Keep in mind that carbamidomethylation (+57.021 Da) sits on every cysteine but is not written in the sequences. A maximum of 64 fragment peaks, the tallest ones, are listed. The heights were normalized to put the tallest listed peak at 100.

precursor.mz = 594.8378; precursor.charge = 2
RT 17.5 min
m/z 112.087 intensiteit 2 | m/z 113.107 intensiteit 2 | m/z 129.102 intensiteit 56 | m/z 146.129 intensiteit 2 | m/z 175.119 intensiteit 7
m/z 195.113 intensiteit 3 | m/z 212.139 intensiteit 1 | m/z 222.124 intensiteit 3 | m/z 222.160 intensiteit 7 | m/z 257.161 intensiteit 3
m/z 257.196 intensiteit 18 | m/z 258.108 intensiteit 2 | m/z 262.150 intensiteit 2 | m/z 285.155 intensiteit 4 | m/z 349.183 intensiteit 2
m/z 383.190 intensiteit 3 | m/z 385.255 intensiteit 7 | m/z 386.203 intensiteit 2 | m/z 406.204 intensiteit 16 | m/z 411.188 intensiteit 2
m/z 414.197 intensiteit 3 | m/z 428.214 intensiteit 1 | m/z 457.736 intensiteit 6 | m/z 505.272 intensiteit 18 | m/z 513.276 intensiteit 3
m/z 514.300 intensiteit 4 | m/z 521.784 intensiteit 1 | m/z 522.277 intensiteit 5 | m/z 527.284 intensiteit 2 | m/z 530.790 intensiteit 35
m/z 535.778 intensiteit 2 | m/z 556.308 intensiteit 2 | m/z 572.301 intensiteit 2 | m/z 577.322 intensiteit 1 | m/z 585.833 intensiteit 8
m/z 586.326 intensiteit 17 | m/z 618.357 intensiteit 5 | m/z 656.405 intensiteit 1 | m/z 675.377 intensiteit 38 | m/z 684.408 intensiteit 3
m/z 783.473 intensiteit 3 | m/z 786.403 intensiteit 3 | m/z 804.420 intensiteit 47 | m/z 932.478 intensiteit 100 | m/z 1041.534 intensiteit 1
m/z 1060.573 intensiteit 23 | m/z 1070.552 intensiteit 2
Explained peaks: 112.087 is imm. R-17, 175.119 is y1, 257.161 is int. KQ, 257.196 is b2, 258.108 is int. QE, 262.150 is y2, 349.183 is y3, 385.255 is b3, 386.203 is int. KQE, 406.204 is y4, 428.214 is int. QEGI, 457.736 is y9-18(2+), 505.272 is y5, 514.300 is b4, 521.784 is y10-18(2+), 522.277 is y10-17(2+), 530.790 is y10(2+), 585.833 is precursor-18(2+), 586.326 is precursor-17(2+), 618.357 is y6, 656.405 is a6, 675.377 is y7, 684.408 is b6, 783.473 is b7, 786.403 is y8-18, 804.420 is y8, 932.478 is y9, 1060.573 is y10
Best hit: KKQEGIVGSSR 0.99
Chemical formula: C49H89N17O17 | Theoretical neutral mass: 1187.6622 Da | Error: -1.0 ppm | Intensity explained: 79% | Bond coverage: 10 of 10 | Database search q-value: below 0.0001 | From protein: H(+)/Cl(-) exchange transporter 3 (CLCN3, P51790) | Location: 721-731 | Observed mass: 1187.661 Da

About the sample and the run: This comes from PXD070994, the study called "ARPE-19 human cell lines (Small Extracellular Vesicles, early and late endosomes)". The specimen is from Homo sapiens. Recorded for this sample: strain: ARPE-19; material: late endosomes; genotype: wild type. The digestion used trypsin. The mass spectrometer used for acquisition was Q Exactive HF.